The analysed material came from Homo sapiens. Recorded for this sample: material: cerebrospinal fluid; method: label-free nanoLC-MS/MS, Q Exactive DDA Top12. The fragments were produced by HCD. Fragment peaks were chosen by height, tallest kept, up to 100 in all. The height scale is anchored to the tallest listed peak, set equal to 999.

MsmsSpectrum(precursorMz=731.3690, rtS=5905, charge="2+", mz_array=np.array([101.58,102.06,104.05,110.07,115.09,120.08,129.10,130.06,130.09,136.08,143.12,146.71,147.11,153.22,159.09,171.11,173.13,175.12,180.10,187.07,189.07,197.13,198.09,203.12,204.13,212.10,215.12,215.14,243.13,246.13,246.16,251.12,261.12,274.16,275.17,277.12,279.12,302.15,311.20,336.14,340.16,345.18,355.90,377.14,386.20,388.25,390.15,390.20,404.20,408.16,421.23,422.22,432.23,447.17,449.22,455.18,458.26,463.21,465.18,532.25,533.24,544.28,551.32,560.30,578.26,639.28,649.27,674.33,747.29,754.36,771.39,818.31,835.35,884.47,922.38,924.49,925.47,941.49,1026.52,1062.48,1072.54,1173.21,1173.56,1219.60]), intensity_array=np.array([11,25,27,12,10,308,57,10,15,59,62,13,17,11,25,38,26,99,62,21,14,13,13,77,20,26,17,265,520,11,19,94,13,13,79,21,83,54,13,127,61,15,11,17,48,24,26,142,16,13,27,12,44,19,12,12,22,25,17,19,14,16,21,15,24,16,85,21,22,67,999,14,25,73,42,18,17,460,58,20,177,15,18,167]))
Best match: LEFMGLPNQWAR (confident)
Modified residues: none; Formula: C67H100N18O17S; Calculated monoisotopic mass: 1460.7235 Da; Share of listed intensity explained: 77%; Bond coverage: 10 of 11; From protein: Neurexin-3 (NRXN3, Q9Y4C0); Species: Homo sapiens; Observed mass: 1460.723 Da
Annotation: 102.06 = imm E; 104.05 = imm M; 120.08 = imm F; 143.12 = int GL-CO; 159.09 = imm W; 171.11 = int GL; 175.12 = y1; 189.07 = int MG; 212.10 = int PN; 215.14 = a2; 243.13 = b2; 246.16 = y2; 251.12 = int FM-CO; 277.12 = int EF; 279.12 = int FM; 302.15 = int MGL; 336.14 = int FMG; 340.16 = int PNQ; 386.20 = y6 2+; 390.20 = b3; 408.16 = int EFM; 432.23 = y3; 449.22 = int FMGL; 465.18 = int EFMG; 560.30 = y4; 578.26 = b5; 674.33 = y5; 754.36 = y6-NH3; 771.39 = y6; 884.47 = y7; 941.49 = y8; 1072.54 = y9; 1219.60 = y10